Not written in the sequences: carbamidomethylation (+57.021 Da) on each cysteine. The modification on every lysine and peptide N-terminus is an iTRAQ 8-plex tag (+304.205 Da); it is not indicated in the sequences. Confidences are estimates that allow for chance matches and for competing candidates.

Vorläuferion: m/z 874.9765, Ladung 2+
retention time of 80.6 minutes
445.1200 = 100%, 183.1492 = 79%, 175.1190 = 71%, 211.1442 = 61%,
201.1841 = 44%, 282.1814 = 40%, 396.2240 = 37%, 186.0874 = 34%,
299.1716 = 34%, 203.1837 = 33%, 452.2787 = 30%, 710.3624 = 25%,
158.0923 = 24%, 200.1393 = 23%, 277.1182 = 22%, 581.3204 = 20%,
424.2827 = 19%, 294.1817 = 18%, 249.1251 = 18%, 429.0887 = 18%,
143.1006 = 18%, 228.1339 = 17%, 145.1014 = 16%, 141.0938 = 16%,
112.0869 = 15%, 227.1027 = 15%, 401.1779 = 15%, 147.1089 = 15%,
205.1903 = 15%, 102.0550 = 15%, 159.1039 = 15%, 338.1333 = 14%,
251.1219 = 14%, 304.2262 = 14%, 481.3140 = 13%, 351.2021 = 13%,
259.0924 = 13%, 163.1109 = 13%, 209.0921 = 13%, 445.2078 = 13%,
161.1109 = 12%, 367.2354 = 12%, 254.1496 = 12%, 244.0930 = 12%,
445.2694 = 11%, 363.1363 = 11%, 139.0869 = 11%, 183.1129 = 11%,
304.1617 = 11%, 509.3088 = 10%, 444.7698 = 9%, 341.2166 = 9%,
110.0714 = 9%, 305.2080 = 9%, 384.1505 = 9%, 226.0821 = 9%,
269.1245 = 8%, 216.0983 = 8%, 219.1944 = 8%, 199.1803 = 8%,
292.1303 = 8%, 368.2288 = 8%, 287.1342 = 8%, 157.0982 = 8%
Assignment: FEEPLANLLNER
P(correct): 0.90
Modifications: only the fixed ones
Formula: C71[13C]7H125N20[15N]O24
Precursor mass error: -1.5 ppm
Cleavages seen: 5 of 11
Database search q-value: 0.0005
Source protein: GON-4-like protein (Gon4l, Q535K8)
Precursor neutral mass: 1747.938 Da
Assigned peaks: immonium E = 102.0550 | immonium R-NH3 = 112.0869 | y1-NH3 = 158.0923 | y1 = 175.1190 | y2-NH3 = 287.1342 | y2 = 304.1617 | tag ion = 305.2080 | y3-NH3 = 401.1779 | a1 = 424.2827 | b1 = 452.2787 | b2 = 581.3204 | b3 = 710.3624

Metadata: Taxon: Rattus rattus. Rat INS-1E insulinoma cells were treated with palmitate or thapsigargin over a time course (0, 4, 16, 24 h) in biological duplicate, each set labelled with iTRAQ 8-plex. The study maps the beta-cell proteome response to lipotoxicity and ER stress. The sample: material: INS-1E insulinoma cells; strain: INS-1E. Peptides were generated by digestion with trypsin. The mass spectrometer used was LTQ Orbitrap Velos, with HCD as the fragmentation method.